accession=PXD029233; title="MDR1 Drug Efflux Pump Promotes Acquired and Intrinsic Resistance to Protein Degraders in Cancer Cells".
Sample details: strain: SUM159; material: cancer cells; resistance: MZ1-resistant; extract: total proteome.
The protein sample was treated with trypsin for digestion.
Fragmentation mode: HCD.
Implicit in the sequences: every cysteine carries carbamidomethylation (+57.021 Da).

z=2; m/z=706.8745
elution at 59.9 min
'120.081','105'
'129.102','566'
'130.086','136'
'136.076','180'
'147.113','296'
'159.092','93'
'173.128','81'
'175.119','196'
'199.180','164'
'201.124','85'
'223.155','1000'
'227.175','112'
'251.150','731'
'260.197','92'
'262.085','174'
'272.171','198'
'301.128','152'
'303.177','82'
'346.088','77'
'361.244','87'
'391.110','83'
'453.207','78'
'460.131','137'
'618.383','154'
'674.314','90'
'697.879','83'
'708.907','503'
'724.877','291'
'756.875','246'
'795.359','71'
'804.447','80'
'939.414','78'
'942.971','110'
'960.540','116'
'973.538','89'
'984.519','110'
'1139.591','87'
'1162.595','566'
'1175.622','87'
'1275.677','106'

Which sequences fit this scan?
HISDGVADSGLTLK
P(correct): 0.99

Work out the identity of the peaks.
129.102 y1-H2O, 130.086 y1-NH3, 147.113 y1, 173.128 int(IS-CO), 201.124 int(IS), 223.155 a2, 251.150 b2, 260.197 y2, 361.244 y3, 453.207 b4, 618.383 y6, 795.359 b8, 804.447 y8, 939.414 b10, 960.540 y10, 1162.595 y12, 1275.677 y13

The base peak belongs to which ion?
The signal at m/z 223.155 corresponds to a2, namely the first 2 residues (HI), charge 1+, minus CO.

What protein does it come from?
Mitochondrial Rho GTPase 1 (RHOT1, Q8IXI2), residues 236 to 249.

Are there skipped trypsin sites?
None.

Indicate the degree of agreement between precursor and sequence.
Theory gives m/z 706.8726; the error is then +2.6 ppm.